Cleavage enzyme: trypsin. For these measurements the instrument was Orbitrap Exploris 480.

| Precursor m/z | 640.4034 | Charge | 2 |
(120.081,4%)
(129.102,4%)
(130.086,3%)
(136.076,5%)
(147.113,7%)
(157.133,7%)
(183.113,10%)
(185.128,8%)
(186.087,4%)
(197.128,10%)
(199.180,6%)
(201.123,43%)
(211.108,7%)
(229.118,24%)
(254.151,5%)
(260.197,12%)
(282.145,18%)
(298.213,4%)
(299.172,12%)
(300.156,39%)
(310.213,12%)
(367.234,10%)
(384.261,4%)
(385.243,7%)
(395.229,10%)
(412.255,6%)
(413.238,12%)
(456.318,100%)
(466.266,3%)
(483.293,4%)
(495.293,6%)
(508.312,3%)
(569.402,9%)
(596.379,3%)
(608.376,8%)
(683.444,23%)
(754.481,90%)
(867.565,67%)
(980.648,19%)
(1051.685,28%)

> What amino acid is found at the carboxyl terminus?
The residue is lysine (K).

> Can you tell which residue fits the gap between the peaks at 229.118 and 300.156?
Subtraction gives 71.038, which matches the residue mass of alanine (A) (71.037).

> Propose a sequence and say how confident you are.
EVALIANIPVIK
Est. probability: 0.99
Alternative assignments: nothing close

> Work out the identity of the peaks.
129.102 y1-H2O, 130.086 y1-NH3, 147.113 y1, 157.133 int. AL-CO, 185.128 int. AL, 186.087 int. AN, 197.128 int. PV, 201.123 a2, 211.108 b2-H2O, 229.118 b2, 260.197 y2, 282.145 b3-H2O, 298.213 int. ALI, 299.172 int. IAN, 300.156 b3, 310.213 int. IPV, 385.243 a4, 395.229 b4-H2O, 412.255 int. LIAN, 413.238 b4, 456.318 y4, 508.312 b5-H2O, 569.402 y5, 683.444 y6, 754.481 y7, 867.565 y8, 980.648 y9, 1051.685 y10